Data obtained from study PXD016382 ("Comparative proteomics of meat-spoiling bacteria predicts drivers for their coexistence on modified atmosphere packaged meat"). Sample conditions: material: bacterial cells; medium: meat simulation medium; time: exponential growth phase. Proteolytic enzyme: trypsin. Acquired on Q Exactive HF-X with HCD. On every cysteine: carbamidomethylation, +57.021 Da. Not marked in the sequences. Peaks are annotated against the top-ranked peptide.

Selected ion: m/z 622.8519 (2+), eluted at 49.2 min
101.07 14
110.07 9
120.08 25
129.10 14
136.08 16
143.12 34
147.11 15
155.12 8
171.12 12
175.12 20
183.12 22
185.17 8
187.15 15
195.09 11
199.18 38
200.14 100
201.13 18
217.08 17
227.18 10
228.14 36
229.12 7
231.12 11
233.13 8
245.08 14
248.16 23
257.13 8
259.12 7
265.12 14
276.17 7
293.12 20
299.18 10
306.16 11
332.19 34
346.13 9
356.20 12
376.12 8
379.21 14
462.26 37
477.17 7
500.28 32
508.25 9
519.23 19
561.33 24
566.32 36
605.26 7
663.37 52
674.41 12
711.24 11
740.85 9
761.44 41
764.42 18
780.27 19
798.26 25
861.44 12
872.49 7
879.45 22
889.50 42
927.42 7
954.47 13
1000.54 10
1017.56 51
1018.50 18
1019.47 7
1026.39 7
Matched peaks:
- 175.12: y1
- 306.16: y2
- 462.26: y4
- 561.33: y5
- 674.41: y6
- 761.44: y7
- 889.50: y8
- 1017.56: y9
- 228.14: b2
- 356.20: b3
- 1000.54: y9-NH3
- 500.28: y9-H2O++
- 200.14: a2
- 101.07: imm. Q
Rank 1: NIQQSLVGVMR
Match confidence: 0.99
Lower-ranked matches: none found
Modified residues: none; Precursor mass error: +14.9 ppm; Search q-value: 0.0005; Neutral mass: 1243.689 Da; Stretches of unproven order: N1-I2, G8-V9